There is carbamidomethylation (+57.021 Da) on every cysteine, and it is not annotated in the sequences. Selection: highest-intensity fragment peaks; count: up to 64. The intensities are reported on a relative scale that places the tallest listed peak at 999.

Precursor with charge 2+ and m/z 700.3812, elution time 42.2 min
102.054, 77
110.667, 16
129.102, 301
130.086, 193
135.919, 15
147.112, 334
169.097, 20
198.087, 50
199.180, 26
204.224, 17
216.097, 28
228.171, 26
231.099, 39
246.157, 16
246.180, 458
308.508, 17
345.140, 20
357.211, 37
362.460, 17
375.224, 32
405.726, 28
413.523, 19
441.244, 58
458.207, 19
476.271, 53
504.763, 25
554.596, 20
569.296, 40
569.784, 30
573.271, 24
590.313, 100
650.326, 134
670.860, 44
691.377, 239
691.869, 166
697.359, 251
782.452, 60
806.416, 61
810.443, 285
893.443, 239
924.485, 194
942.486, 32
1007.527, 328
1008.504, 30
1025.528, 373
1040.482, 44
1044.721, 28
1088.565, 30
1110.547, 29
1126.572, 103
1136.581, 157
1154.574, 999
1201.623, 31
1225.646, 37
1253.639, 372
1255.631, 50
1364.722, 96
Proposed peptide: (+42.01)-RIEQQINTEVK
Estimated confidence: 0.80
Lower-ranked matches: n/a
Neutral mass: 1398.748 Da
What each peak is: 1154.574 b9, 246.180 y2, 1025.528 b8, 1253.639 b10, 147.112 y1, 1007.527 b8-H2O, 129.102 y1-H2O, 810.443 b6, 697.359 b5, 691.377 precursor-H2O 2+, 924.485 b7, 130.086 y1-NH3, 691.869 precursor-NH3 2+, 590.313 y5, 102.054 immonium E, 782.452 a6, 441.244 b3, 476.271 y4, 198.087 int(NT-H2O), 569.296 b4, 231.099 int(TE), 1225.646 a10, 357.211 y3-H2O, 375.224 y3, 942.486 y8-NH3, 1008.504 b8-NH3, 1088.565 y9, 405.726 b6 2+, 216.097 int(NT), 228.171 y2-H2O, 504.763 b8-NH3 2+, 345.140 int(NTE)

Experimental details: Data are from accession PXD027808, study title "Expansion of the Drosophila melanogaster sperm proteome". The sample was obtained from Drosophila melanogaster. Sample conditions: strain: w1118; material: sperm from seminal vesicles; time: 7 days old; medium: cornmeal medium. Proteins were digested with trypsin. The instrument was Q Exactive.